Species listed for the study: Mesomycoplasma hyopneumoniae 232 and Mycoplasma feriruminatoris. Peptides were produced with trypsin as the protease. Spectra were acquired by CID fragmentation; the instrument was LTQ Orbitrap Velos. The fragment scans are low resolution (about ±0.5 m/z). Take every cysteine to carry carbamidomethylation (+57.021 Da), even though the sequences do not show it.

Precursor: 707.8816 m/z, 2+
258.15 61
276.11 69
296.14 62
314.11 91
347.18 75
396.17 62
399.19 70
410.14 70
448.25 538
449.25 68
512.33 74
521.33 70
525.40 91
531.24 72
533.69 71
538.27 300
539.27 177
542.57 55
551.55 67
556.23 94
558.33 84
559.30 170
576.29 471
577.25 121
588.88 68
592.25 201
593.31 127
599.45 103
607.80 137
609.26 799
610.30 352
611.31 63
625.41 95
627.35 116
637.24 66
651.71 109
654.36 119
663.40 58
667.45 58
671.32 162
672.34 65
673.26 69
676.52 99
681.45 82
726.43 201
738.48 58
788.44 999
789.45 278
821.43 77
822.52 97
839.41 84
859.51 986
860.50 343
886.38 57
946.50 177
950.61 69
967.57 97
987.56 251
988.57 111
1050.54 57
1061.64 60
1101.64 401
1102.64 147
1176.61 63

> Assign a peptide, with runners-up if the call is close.
1) EAINQAVLQTAEK 99%

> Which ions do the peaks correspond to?
258.15 is y(2)-H2O, 276.11 is y(2), 296.14 is b(3)-H2O, 314.11 is b(3), 347.18 is y(3), 410.14 is b(4)-H2O, 448.25 is y(4), 449.25 is y(4) iso1, 538.27 is b(5)-H2O, 551.55 is y(10)++, 556.23 is b(5), 558.33 is y(5)-H2O, 559.30 is y(5)-NH3, 576.29 is y(5), 577.25 is y(5) iso1, 607.80 is y(11)++, 609.26 is b(6)-H2O, 610.30 is b(6)-H2O iso1, 627.35 is b(6), 671.32 is y(6)-H2O, 726.43 is b(7), 788.44 is y(7), 789.45 is y(7) iso1, 821.43 is b(8)-H2O, 822.52 is b(8)-NH3, 839.41 is b(8), 859.51 is y(8), 860.50 is y(8) iso1, 950.61 is b(9)-NH3, 967.57 is b(9), 987.56 is y(9), 988.57 is y(9) iso1, 1050.54 is b(10)-H2O, 1101.64 is y(10), 1102.64 is y(10) iso1

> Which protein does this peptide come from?
ATP-binding cassette domain-containing protein (FEF30_02415, A0ABD4SXJ6, Mesomycoplasma hyopneumoniae), residues 482 to 494; number of other genes with the same peptide: 1.

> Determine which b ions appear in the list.
b3, b5, b6, b7, b8 and b9.